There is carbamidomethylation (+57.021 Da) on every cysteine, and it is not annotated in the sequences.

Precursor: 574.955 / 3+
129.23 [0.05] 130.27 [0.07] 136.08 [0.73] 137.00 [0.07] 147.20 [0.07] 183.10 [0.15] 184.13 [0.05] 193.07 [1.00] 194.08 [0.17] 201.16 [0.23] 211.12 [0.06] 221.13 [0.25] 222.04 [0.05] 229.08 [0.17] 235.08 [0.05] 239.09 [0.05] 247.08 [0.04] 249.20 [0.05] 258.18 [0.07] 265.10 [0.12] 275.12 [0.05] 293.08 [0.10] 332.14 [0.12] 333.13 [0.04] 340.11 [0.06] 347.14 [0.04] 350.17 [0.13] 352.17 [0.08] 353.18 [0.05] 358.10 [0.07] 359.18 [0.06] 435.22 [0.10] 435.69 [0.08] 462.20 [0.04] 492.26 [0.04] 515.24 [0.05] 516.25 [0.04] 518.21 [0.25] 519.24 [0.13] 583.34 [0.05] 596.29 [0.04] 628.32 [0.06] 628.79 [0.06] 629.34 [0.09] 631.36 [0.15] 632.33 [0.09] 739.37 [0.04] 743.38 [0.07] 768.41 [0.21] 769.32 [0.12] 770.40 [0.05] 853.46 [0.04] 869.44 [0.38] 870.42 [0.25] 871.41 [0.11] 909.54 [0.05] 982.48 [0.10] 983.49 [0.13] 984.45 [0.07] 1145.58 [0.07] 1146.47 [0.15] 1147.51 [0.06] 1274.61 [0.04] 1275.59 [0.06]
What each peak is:
136.08: immonium Y
147.20: y1
193.07: a2
221.13: b2
258.18: y2-NH3
275.12: y2
332.14: y3
350.17: b3
435.22: y7^2
518.21: y4
628.79: y10-H2O^2
631.36: y5
768.41: y6
769.32: y6 13C
869.44: y7
870.42: y7 13C
982.48: y8
1145.58: y9
1274.61: y10
What it could be:
  GYEVEYITHLWGQK (99%)
Modified residues: none; Elemental formula: C81H115N19O23; Monoisotopic mass: 1721.8413 Da; Intensity explained: 55%; Backbone bonds with an ion: 12 of 13; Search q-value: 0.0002; Source protein: ThiJ/PfpI (Tery_5019, Q10UZ3); Neutral mass: 1721.843 Da; Stretches of unproven order: G1-Y2

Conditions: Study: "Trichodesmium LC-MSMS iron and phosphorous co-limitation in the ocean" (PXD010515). This one is from Trichodesmium erythraeum IMS101. Experimental condition: strain: IMS101. The protein sample was treated with trypsin for digestion. What were the spectra measured on? Orbitrap Fusion. Low-resolution MS/MS; allow 0.5 m/z on fragment masses.